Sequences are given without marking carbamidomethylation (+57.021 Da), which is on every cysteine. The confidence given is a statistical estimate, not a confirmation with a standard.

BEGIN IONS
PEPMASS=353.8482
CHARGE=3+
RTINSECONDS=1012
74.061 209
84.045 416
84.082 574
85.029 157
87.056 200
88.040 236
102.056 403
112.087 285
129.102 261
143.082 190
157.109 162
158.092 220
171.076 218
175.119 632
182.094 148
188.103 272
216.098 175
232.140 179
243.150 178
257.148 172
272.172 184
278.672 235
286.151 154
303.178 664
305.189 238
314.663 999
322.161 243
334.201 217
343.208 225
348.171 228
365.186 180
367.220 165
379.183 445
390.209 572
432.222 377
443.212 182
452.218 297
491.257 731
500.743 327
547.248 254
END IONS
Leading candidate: RRAEDEQR - secure, 99%
Elemental formula: C40H70N18O16
Monoisotopic mass: 1058.5217 Da
Explained intensity: 52%
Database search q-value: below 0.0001
Neutral mass: 1058.523 Da
Peaks accounted for: y1 +R (175.12), y2 +Q (303.18), y3 +E (432.22), y4 +D (547.25), y7 2+ +RAE (452.22), b2 2+ +RR (157.11), b4 2+ +AE (257.15), b5 2+ +D (314.66), b6 2+ +E (379.18), b7 2+ +Q (443.21), y1-NH3 (158.09), y2-NH3 (286.15), b3-NH3 (367.22), precursor-NH3 3+ (348.17), E-H2O immonium (84.05), D immonium (88.04), E immonium (102.06), R-NH3 immonium (112.09)

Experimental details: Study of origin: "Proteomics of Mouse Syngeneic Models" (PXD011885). The sample is from Mus musculus. Sample details: strain: CT26; tumor type: colorectal cancer; extract: membrane-enriched fraction. Digestion protease: trypsin. Instrument used: Q Exactive. Fragmentation used: HCD.